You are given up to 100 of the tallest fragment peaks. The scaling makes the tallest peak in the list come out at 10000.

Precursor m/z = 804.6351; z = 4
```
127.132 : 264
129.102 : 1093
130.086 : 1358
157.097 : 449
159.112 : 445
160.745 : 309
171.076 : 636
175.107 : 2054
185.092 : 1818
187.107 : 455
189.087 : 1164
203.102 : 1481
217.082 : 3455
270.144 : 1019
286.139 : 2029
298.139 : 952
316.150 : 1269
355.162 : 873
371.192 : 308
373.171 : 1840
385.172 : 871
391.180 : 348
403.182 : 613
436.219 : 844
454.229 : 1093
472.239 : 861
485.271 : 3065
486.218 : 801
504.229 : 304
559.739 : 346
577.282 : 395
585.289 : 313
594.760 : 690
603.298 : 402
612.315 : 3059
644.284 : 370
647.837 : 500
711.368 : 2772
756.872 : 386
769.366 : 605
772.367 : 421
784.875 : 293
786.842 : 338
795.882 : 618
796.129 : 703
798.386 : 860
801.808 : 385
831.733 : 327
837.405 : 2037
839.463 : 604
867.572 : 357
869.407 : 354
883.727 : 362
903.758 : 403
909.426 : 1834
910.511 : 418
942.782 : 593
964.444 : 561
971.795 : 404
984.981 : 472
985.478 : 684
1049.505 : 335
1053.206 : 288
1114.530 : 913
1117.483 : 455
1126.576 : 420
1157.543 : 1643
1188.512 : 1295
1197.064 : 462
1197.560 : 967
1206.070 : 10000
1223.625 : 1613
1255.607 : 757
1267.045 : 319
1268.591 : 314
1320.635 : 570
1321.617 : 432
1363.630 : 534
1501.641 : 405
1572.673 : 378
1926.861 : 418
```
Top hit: TTTSVSEVPSEESSRAGSEAPSEAKPEPGPSK
Match confidence: 99%
Mods: none
Precursor error: -0.0 ppm
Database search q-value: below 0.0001
Species: Trichoplusia ni
Stretches of unproven order: T3-S4, S10-E11, S13-E19, S22-A24, P26-E27, P28-K32
Peak assignments: y1-H2O 129.102, y1-NH3 130.086, y3-H2O²⁺ 157.097, int SV-CO 159.112, int TS-H2O 171.076, a2 175.107, b2-H2O 185.092, int SV 187.107, int TS 189.087, b2 203.102, int SE 217.082, b3-H2O 286.139, int EAP 298.139, int VSE 316.150, y4-NH3 371.192, b4-H2O 373.171, int SEAP 385.172, b4 391.180, int SVSE 403.182, b5-H2O 472.239, y5 485.271, b6 577.282, y12²⁺ 612.315, y13²⁺ 647.837, y7 711.368, y25³⁺ 837.405, y8 839.463, y27³⁺ 909.426, y20²⁺ 984.981, y20²⁺ iso1 985.478, y21²⁺ 1049.505, y11 1126.576, y23²⁺ 1157.543, y24-H2O²⁺ 1197.064, y24-NH3²⁺ 1197.560, y24²⁺ 1206.070, y12 1223.625, y25²⁺ 1255.607, y27²⁺ 1363.630

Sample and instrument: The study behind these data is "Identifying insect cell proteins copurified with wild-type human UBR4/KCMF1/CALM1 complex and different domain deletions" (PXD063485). The sample is from Trichoplusia ni. Conditions of this sample: strain: High Five cells; material: purified recombinant human UBR4/KCMF1/CALM1 complex with copurified insect proteins; extract: HisTrap affinity and size-exclusion purification. The proteins had been digested by trypsin. Peptides were fragmented with HCD and the spectra were recorded on Orbitrap Exploris 480.